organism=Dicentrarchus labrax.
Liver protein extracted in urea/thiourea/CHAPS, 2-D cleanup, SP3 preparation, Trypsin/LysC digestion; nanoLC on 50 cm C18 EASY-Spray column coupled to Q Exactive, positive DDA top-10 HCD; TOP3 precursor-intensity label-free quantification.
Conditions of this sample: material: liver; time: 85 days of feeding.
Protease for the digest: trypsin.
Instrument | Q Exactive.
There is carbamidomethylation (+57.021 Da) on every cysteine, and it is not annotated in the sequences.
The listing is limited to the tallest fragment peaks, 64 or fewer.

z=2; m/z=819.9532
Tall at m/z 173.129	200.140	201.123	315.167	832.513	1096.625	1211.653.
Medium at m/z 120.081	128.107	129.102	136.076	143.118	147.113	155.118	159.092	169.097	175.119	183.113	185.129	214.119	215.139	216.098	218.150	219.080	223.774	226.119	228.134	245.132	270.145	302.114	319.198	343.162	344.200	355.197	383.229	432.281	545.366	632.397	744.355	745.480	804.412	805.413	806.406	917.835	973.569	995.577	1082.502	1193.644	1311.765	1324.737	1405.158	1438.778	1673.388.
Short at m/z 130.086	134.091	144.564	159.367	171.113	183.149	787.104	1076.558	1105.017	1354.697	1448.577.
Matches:
1) TVNLDTYSLSLLTAK [0.99]
PTMs: none
Error: +2.6 ppm
From protein: Drebrin (si:dkey-40c11.2, A0A8P4FXH0)
Protein positions: 5-19
Species: Dicentrarchus labrax
Order taken from the database: T1-V2
Peak identities:
- 129.102: y1-H2O
- 130.086: y1-NH3
- 136.076: immonium Y
- 147.113: y1
- 173.129: a2
- 183.113: b2-H2O
- 200.140: y2-H2O
- 201.123: b2
- 214.119: int VN
- 215.139: int LT
- 218.150: y2
- 228.134: int NL
- 315.167: b3
- 319.198: y3
- 343.162: int NLD
- 432.281: y4
- 545.366: y5
- 632.397: y6
- 745.480: y7
- 832.513: y8
- 995.577: y9
- 1096.625: y10
- 1193.644: y11-H2O
- 1211.653: y11
- 1324.737: y12
- 1438.778: y13